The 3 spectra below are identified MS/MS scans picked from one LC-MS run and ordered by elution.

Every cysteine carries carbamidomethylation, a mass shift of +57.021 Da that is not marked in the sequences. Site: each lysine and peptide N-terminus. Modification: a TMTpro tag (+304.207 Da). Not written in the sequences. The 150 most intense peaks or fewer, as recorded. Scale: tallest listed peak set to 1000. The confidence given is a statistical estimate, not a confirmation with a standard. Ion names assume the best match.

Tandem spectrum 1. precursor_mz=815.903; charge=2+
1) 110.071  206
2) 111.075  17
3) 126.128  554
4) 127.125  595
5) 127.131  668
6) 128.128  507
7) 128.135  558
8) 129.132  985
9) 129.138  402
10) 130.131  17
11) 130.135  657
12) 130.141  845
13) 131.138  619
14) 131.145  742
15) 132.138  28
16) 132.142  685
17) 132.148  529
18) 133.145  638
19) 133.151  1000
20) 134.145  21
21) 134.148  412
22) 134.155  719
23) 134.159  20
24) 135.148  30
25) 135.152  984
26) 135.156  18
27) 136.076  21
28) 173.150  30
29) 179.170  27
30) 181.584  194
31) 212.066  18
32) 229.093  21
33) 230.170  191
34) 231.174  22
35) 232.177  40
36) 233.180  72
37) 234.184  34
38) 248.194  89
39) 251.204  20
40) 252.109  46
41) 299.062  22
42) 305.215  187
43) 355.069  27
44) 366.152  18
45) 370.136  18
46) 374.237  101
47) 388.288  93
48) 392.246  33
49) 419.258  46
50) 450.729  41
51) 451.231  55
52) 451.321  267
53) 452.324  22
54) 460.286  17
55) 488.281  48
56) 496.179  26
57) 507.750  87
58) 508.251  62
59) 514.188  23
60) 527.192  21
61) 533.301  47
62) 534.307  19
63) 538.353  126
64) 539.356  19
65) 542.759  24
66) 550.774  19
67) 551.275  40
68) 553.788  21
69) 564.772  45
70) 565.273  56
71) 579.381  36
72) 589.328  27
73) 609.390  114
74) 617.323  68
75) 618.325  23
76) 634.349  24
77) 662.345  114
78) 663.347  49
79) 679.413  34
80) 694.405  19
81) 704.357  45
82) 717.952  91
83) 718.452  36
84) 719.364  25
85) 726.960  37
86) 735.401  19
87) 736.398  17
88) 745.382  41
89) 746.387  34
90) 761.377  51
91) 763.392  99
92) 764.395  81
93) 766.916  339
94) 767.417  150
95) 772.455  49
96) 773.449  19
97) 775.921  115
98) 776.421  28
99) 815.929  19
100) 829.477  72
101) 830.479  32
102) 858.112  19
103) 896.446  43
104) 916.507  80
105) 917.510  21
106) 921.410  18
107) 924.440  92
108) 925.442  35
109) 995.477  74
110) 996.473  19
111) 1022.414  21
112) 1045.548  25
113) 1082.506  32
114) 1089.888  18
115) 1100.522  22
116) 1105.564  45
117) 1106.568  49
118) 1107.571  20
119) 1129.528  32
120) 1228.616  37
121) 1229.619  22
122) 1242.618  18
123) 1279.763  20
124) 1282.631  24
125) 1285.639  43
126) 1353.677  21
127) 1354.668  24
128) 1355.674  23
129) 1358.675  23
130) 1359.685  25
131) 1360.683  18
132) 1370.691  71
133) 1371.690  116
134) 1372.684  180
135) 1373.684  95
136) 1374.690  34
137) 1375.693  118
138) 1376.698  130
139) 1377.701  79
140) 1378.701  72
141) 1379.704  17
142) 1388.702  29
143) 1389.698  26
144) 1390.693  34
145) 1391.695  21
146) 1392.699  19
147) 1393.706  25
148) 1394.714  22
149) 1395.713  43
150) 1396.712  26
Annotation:
451.32 y(1)+ +K
538.35 y(2)+ +S
609.39 y(3)+ +A
772.46 y(4)+ +Y
829.48 y(5)+ +G
916.51 y(6)+ +S
1045.55 y(7)+ +E
1022.41 b(6)+
488.28 b(2)-H3PO4+
617.32 b(3)-H3PO4+
704.36 b(4)-H3PO4+
761.38 b(5)-H3PO4+
924.44 b(6)-H3PO4+
995.48 b(7)-H3PO4+
1082.51 b(8)-H3PO4+
766.92 parent-H3PO4++
136.08 immonium Y
305.22 intact tag
126.13 tag reporter
127.13 tag reporter
127.13 tag reporter
128.13 tag reporter
128.14 tag reporter
129.13 tag reporter
129.14 tag reporter
130.13 tag reporter
130.14 tag reporter
130.14 tag reporter
131.14 tag reporter
131.15 tag reporter
132.14 tag reporter
132.14 tag reporter
132.15 tag reporter
133.15 tag reporter
133.15 tag reporter
134.15 tag reporter
134.15 tag reporter
134.16 tag reporter
134.16 tag reporter
135.15 tag reporter
135.15 tag reporter
135.16 tag reporter
452.32 y(1)+ isotope
539.36 y(2)+ isotope
618.33 b(3)-H3PO4+ isotope
767.42 parent-H3PO4++ isotope
830.48 y(5)+ isotope
917.51 y(6)+ isotope
925.44 b(6)-H3PO4+ isotope
996.47 b(7)-H3PO4+ isotope
Candidate sequences:
1) S(ph)NESGYASK, probability 0.99
Chemical formula: C54[13C]14H110N13[15N]4O26P
Bond coverage: 7 of 8
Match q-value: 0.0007

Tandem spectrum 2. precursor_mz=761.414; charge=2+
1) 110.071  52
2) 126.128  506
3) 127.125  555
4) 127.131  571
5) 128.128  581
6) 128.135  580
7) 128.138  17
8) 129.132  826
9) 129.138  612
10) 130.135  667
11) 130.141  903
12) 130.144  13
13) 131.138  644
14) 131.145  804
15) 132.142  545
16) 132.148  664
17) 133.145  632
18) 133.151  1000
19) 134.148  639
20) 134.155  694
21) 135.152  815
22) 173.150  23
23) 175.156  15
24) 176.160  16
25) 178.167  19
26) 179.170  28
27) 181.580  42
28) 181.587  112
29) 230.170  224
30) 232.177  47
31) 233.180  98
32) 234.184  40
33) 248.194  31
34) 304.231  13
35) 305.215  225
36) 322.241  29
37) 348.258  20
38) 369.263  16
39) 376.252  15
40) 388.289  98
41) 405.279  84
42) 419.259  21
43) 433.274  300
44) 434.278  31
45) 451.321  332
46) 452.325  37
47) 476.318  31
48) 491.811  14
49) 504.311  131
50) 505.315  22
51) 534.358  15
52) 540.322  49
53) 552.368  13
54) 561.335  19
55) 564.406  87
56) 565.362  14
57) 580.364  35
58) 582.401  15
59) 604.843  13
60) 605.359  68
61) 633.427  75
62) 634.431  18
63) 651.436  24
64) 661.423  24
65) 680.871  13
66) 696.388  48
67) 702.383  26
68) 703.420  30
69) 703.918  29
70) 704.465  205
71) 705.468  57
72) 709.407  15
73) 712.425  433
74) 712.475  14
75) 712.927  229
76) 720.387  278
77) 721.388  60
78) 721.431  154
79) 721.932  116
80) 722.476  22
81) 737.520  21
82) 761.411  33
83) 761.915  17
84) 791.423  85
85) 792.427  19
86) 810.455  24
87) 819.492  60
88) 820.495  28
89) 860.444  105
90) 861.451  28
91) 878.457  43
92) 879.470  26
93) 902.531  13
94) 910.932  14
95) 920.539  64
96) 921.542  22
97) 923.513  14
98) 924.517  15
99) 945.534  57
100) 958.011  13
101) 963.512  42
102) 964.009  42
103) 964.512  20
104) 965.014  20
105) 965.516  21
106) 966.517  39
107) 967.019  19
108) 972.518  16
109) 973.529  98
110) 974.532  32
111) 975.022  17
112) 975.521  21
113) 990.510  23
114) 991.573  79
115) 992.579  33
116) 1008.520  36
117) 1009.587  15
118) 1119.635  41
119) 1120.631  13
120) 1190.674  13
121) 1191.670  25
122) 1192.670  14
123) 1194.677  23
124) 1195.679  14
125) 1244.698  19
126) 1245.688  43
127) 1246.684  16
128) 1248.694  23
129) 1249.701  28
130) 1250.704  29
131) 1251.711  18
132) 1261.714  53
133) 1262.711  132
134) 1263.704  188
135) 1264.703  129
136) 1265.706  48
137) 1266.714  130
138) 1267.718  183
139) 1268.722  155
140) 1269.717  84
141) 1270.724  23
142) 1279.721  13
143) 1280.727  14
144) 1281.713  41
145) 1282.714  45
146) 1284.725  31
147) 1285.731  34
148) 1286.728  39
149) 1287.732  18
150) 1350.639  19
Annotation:
451.32 y(1)+ +K
564.41 y(2)+ +I
433.27 b(1)+ +Q
504.31 b(2)+ +A
605.36 b(3)+ +T
720.39 b(4)+ +D
791.42 b(5)+ +A
633.43 y(3)-H3PO4+
704.47 y(4)-H3PO4+
819.49 y(5)-H3PO4+
920.54 y(6)-H3PO4+
991.57 y(7)-H3PO4+
860.44 b(6)-H3PO4+
973.53 b(7)-H3PO4+
405.28 a(1)+
476.32 a(2)+
712.43 parent-H3PO4++
761.41 parent++
305.22 intact tag
126.13 tag reporter
127.13 tag reporter
127.13 tag reporter
128.13 tag reporter
128.14 tag reporter
128.14 tag reporter
129.13 tag reporter
129.14 tag reporter
130.14 tag reporter
130.14 tag reporter
130.14 tag reporter
131.14 tag reporter
131.15 tag reporter
132.14 tag reporter
132.15 tag reporter
133.15 tag reporter
133.15 tag reporter
134.15 tag reporter
134.16 tag reporter
135.15 tag reporter
434.28 b(1)+ isotope
452.33 y(1)+ isotope
505.32 b(2)+ isotope
634.43 y(3)-H3PO4+ isotope
705.47 y(4)-H3PO4+ isotope
712.93 parent-H3PO4++ isotope
721.39 b(4)+ isotope
761.92 parent++ isotope
792.43 b(5)+ isotope
820.50 y(5)-H3PO4+ isotope
861.45 b(6)-H3PO4+ isotope
921.54 y(6)-H3PO4+ isotope
974.53 b(7)-H3PO4+ isotope
992.58 y(7)-H3PO4+ isotope
Candidate sequences:
1) QATDAS(ph)IK, probability 0.99
Chemical formula: C50[13C]14H111N12[15N]4O23P
Bond coverage: 7 of 7
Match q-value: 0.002

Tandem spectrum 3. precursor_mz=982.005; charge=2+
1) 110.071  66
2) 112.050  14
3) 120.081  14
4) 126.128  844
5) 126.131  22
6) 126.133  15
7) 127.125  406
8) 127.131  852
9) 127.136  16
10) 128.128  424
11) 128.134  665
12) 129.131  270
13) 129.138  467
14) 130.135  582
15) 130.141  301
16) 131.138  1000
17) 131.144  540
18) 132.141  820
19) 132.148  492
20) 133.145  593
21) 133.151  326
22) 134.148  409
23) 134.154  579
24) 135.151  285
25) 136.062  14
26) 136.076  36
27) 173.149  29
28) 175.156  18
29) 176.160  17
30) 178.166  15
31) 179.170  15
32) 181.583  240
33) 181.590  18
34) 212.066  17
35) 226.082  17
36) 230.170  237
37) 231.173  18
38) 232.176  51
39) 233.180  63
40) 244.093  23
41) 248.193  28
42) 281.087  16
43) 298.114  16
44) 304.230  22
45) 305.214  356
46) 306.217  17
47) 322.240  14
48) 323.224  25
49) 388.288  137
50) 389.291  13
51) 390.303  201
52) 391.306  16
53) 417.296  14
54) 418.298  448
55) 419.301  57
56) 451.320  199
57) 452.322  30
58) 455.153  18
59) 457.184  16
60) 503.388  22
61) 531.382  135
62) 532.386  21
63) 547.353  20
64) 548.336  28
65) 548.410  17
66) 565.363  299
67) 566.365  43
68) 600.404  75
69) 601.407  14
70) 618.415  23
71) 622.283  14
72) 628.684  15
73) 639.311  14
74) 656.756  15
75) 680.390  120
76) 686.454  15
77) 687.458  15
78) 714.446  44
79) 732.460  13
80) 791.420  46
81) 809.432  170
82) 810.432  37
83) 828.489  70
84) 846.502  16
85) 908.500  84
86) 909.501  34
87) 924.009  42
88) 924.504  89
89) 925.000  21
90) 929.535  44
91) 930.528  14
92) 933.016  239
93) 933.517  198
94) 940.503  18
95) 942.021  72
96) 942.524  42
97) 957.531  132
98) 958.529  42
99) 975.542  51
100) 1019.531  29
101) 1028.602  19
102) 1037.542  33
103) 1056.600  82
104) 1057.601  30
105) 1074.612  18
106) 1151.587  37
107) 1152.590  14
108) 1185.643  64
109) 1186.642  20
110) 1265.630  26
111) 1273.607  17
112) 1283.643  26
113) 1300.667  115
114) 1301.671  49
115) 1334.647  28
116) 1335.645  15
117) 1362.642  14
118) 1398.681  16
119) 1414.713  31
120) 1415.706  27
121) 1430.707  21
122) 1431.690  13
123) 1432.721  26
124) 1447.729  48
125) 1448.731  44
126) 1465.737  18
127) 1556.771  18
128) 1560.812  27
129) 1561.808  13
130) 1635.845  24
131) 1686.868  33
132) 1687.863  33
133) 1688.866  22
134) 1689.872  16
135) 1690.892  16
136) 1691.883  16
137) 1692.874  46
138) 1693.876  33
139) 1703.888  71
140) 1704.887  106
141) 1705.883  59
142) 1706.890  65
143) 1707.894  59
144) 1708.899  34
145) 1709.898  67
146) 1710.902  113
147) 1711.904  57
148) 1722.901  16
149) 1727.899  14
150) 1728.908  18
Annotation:
451.32 y(1)+ +K
565.36 y(2)+ +N
680.39 y(3)+ +D
809.43 y(4)+ +E
908.50 y(5)+ +V
1037.54 y(6)+ +E
1151.59 y(7)+ +N
1265.63 y(8)+ +N
418.30 b(1)+ +L
531.38 b(2)+ +L
547.35 y(2)-H2O+
548.34 y(2)-NH3+
791.42 y(4)-H2O+
1019.53 y(6)-H2O+
1334.65 y(9)-H3PO4+
1447.73 y(10)-H3PO4+
600.40 b(3)-H3PO4+
714.45 b(4)-H3PO4+
828.49 b(5)-H3PO4+
957.53 b(6)-H3PO4+
1056.60 b(7)-H3PO4+
1185.64 b(8)-H3PO4+
1300.67 b(9)-H3PO4+
1414.71 b(10)-H3PO4+
390.30 a(1)+
503.39 a(2)+
933.02 parent-H3PO4++
226.08 int NE-H2O
244.09 int NE
281.09 int LS(ph)
305.21 intact tag
126.13 tag reporter
126.13 tag reporter
126.13 tag reporter
127.13 tag reporter
127.13 tag reporter
127.14 tag reporter
128.13 tag reporter
128.13 tag reporter
129.13 tag reporter
129.14 tag reporter
130.14 tag reporter
130.14 tag reporter
131.14 tag reporter
131.14 tag reporter
132.14 tag reporter
132.15 tag reporter
133.15 tag reporter
133.15 tag reporter
134.15 tag reporter
134.15 tag reporter
135.15 tag reporter
306.22 intact tag isotope
391.31 a(1)+ isotope
419.30 b(1)+ isotope
452.32 y(1)+ isotope
532.39 b(2)+ isotope
566.37 y(2)+ isotope
601.41 b(3)-H3PO4+ isotope
810.43 y(4)+ isotope
909.50 y(5)+ isotope
933.52 parent-H3PO4++ isotope
958.53 b(6)-H3PO4+ isotope
1057.60 b(7)-H3PO4+ isotope
1152.59 y(7)+ isotope
1186.64 b(8)-H3PO4+ isotope
1301.67 b(9)-H3PO4+ isotope
1335.65 y(9)-H3PO4+ isotope
1415.71 b(10)-H3PO4+ isotope
1448.73 y(10)-H3PO4+ isotope
Candidate sequences:
1) LLS(ph)NNEVEDNK, probability 0.99
Chemical formula: C68[13C]14H138N17[15N]4O31P
Bond coverage: 10 of 10
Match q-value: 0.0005

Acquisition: Sample from Plasmodium falciparum 3D7. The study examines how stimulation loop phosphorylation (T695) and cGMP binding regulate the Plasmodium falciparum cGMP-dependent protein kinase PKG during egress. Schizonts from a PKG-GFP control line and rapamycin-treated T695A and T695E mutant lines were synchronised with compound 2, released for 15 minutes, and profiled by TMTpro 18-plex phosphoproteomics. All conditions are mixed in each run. Sample conditions: strain: 3D7; material: schizonts; treatment: compound 2 for 2 h then washout for 15 min; extract: phosphopeptides (SMOAC TiO2 and Fe-NTA), high pH reversed-phase fraction; tmt mix: PKG-GFP control, pkg T695A and pkg T695E lines (rapamycin treated), 3 biological x 2 technical replicates; fraction: 4. The proteins had been digested by trypsin. How were the spectra acquired? On Orbitrap Eclipse, using HCD.